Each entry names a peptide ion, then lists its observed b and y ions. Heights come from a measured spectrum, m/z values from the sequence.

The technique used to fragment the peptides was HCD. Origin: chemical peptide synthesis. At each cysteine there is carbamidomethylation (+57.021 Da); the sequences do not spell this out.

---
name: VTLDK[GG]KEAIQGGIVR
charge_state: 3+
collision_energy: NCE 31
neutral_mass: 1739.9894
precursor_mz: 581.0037
mz: [175.1190, 201.1234, 274.1874, 315.1901, 371.7321, 387.2714, 429.2344, 444.2929, 500.2771, 501.3144, 535.8195, 556.8192, 620.8484, 629.3729, 649.3591, 656.8884, 671.3723, 714.4019, 742.4570, 770.9439, 813.4941, 821.4678, 928.5098, 942.5367, 999.5469, 1070.6317, 1112.6310]
I: [13, 46, 9, 5, 3, 2, 4, 12, 6, 91, 10, 3, 3, 100, 1, 55, 3, 75, 27, 95, 23, 67, 4, 25, 8, 12, 5]
label: ["y1", "b2", "y2", "y6(2+)", "y7(2+)", "y3", "b4", "y4", "b8(2+)", "y5", "y10(2+)", "b9(2+)", "b10(2+)", "y6", "b11(2+)", "y11(2+)", "b5", "y12(2+)", "y7", "y13(2+)", "y8", "y14(2+)", "b7", "y9", "b8", "y10", "b9"]

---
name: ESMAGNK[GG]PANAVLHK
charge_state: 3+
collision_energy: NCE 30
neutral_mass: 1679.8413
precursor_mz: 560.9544
mz: [147.1128, 217.0819, 284.1717, 341.2057, 348.1224, 376.7243, 397.2558, 419.1595, 425.2507, 496.3242, 546.3196, 567.3613, 590.2239, 603.3411, 631.8518, 667.3704, 681.4042, 732.8906, 752.4413, 776.4067, 849.4941, 1091.6320]
I: [12, 13, 20, 4, 4, 1, 16, 1, 31, 12, 22, 14, 3, 10, 53, 61, 27, 21, 16, 10, 100, 2]
label: ["y1", "b2", "y2", "y6(2+)", "b3", "y7(2+)", "y3", "b4", "y8(2+)", "y4", "y9(2+)", "y5", "b6", "y10(2+)", "y11(2+)", "y12(2+)", "y6", "y13(2+)", "y7", "y14(2+)", "y8", "y9"]

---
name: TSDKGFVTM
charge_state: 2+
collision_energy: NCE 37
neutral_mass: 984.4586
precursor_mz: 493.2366
mz: [150.0583, 189.0870, 251.1060, 304.1139, 368.1872, 432.2089, 489.2303, 497.2428, 554.2643, 636.2988, 682.3593, 735.3672, 797.3862, 884.4182]
I: [100, 12, 60, 5, 1, 6, 12, 1, 1, 30, 1, 12, 1, 1]
label: ["y1", "b2", "y2", "b3", "b7(2+)", "b4", "b5", "y4", "y5", "b6", "y6", "b7", "y7", "y8"]

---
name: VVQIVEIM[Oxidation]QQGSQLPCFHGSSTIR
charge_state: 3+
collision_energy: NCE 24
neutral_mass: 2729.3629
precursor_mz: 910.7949
mz: [175.1190, 199.1441, 327.2027, 379.2012, 440.2867, 532.7507, 539.3552, 563.3148, 581.2771, 620.3362, 637.8192, 668.3978, 701.8484, 745.3644, 757.3951, 773.8752, 781.4818, 837.9045, 901.9338, 904.4636, 928.5172, 975.4515, 1031.9935, 1056.5758, 1064.4941, 1096.5148, 1146.0490, 1161.5470, 1184.6344, 1202.5911, 1241.6559, 1266.6204, 1274.6310, 1402.6896, 1546.7430, 1569.8304]
I: [7, 23, 92, 1, 45, 3, 26, 1, 70, 12, 21, 19, 4, 18, 7, 36, 12, 19, 27, 4, 8, 59, 45, 3, 8, 100, 90, 37, 4, 51, 1, 23, 4, 1, 3, 4]
label: ["y1", "b2", "b3", "y7(2+)", "b4", "y9(2+)", "b5", "y5", "y10(2+)", "y6", "y11(2+)", "b6", "y12(2+)", "y13(2+)", "y7", "y14(2+)", "b7", "y15(2+)", "y16(2+)", "y8", "b8", "y17(2+)", "y18(2+)", "b9", "y9", "y19(2+)", "y20(2+)", "y10", "b10", "y21(2+)", "b11", "y22(2+)", "y11", "y12", "y14", "b14"]

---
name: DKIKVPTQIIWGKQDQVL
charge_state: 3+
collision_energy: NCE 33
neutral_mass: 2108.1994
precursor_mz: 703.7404
mz: [132.1019, 231.1703, 244.1292, 341.2183, 357.2133, 359.2289, 391.7422, 455.7715, 485.3082, 487.2587, 512.3135, 543.8007, 568.8555, 584.3766, 602.3144, 661.8952, 681.4294, 690.4059, 730.4094, 754.4534, 782.4771, 787.4308, 818.4827, 875.9962, 877.0040, 910.5356, 940.0255, 973.5101, 989.5596, 1023.6197, 1086.5942, 1136.7037, 1322.7831]
I: [72, 51, 53, 7, 54, 5, 9, 100, 24, 8, 87, 2, 22, 93, 4, 4, 6, 6, 14, 4, 9, 55, 6, 14, 9, 58, 27, 58, 4, 50, 19, 25, 3]
label: ["y1", "y2", "b2", "b6(2+)", "b3", "y3", "b7(2+)", "b8(2+)", "b4", "y8(2+)", "b9(2+)", "y9(2+)", "b10(2+)", "b5", "y5", "b11(2+)", "b6", "b12(2+)", "y6", "b13(2+)", "b7", "y7", "b14(2+)", "b15(2+)", "y15(2+)", "b8", "b16(2+)", "y8", "b17(2+)", "b9", "y9", "b10", "b11"]

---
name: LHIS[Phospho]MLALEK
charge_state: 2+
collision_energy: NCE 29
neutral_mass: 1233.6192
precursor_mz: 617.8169
mz: [147.1128, 251.1503, 276.1554, 364.2343, 389.2395, 460.2766, 561.2748, 573.3607, 662.2731, 704.4011, 775.3572, 846.3943, 871.3995, 959.4784, 984.4835, 1088.5210]
I: [21, 100, 14, 24, 12, 14, 69, 6, 6, 12, 11, 17, 19, 6, 15, 5]
label: ["y1", "b2", "y2", "b3", "y3", "y4", "y9(2+)", "y5", "b5", "y6", "b6", "b7", "y7", "b8", "y8", "b9"]

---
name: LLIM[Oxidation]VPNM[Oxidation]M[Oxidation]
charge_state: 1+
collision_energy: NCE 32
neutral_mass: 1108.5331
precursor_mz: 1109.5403
mz: [166.0532, 227.1754, 313.0887, 340.2595, 427.1316, 487.2949, 524.1843, 586.3633, 623.2527]
I: [2, 3, 16, 7, 8, 13, 100, 5, 8]
label: ["y1", "b2", "y2", "b3", "y3", "b4", "y4", "b5", "y5"]

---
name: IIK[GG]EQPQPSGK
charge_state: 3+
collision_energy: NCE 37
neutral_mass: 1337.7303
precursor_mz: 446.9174
mz: [147.1128, 194.6132, 204.1343, 227.1754, 291.1663, 299.6816, 307.1689, 388.2191, 469.3133, 516.2776, 613.3304, 726.4145, 870.4316]
I: [8, 2, 25, 8, 34, 1, 5, 100, 5, 2, 18, 3, 2]
label: ["y1", "y4(2+)", "y2", "b2", "y3", "b4(2+)", "y6(2+)", "y4", "b3", "y5", "y6", "b5", "y8"]